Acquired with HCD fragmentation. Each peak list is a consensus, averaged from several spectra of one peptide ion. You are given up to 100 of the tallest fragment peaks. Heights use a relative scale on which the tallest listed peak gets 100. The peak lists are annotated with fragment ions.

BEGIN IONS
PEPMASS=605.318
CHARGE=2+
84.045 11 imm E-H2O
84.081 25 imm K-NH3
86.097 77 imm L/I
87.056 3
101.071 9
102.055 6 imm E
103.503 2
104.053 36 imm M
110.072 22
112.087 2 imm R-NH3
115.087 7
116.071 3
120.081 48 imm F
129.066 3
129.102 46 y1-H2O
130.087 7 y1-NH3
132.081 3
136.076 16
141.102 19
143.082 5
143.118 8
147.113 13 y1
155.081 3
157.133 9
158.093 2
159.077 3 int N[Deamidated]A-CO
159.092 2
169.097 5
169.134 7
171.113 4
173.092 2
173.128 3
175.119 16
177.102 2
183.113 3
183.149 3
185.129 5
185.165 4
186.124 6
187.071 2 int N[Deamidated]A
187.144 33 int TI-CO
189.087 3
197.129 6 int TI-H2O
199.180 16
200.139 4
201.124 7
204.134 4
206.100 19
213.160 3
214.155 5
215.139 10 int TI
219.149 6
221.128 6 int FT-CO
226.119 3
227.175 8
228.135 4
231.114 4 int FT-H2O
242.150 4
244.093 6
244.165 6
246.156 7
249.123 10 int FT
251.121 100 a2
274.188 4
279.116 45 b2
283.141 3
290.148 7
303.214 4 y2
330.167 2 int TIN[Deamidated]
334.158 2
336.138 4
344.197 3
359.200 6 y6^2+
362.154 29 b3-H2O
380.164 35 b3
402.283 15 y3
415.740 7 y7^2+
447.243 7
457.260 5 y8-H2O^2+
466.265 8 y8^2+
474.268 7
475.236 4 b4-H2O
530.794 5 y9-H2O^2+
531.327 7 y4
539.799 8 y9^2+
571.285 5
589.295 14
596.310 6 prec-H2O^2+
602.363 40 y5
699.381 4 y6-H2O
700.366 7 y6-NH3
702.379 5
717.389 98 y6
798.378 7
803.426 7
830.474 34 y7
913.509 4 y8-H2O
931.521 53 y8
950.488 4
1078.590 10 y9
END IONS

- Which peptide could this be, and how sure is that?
  MFTIN[Deamidated]AEVRK, very strong, 99%